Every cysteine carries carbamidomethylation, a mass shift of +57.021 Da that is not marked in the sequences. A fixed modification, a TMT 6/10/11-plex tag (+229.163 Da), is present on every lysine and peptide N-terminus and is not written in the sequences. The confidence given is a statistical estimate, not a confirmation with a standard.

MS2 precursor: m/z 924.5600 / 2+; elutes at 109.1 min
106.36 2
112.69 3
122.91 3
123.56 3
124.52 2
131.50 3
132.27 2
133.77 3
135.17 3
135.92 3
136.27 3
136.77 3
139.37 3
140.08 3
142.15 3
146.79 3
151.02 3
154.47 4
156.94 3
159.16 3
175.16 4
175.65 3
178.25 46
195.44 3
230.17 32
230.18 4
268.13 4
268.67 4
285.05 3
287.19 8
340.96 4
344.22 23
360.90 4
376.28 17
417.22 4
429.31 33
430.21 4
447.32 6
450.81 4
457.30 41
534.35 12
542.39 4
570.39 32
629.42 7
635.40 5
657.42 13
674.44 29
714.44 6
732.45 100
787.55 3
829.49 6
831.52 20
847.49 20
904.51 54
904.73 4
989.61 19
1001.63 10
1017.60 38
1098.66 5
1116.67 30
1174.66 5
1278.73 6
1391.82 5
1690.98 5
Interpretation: GGILSW[Trp->Kynurenin]GIVPTSAK (prob. 0.90)
Molecular formula: C79[13C]8H144N18[15N]2O23
Monoisotopic mass: 1847.0922 Da
Mass error: +7.1 ppm
Matched intensity: 74%
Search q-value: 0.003
Protein: Methionine synthase (Dhaf_2318, B8FTB5)
Position in protein: 278-291
Taxon: Desulfitobacterium hafniense
Residues the ladder does not order: none
Matched peaks: 230.17 intact tag; 287.19 b1; 344.22 b2; 376.28 y1; 429.31 a3; 447.32 y2; 457.30 b3; 534.35 y3; 542.39 a4; 570.39 b4; 629.42 a5; 635.40 y4; 657.42 b5; 714.44 y5-H2O; 732.45 y5; 829.49 b6-H2O; 831.52 y6; 847.49 b6; 904.51 b7; 989.61 a8; 1001.63 y8; 1017.60 b8; 1098.66 b9-H2O; 1116.67 b9; 1278.73 y10; 1391.82 y11

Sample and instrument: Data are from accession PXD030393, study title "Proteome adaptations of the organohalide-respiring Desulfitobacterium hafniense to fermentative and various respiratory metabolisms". The material is from Desulfitobacterium hafniense DCB-2. Recorded for this sample: strain: DCB-2; material: cells; extract: OFF-Gel peptide fraction; fraction: 12. The peptides result from digestion with trypsin. The instrument in this experiment was Orbitrap Fusion Lumos; ions were fragmented by HCD.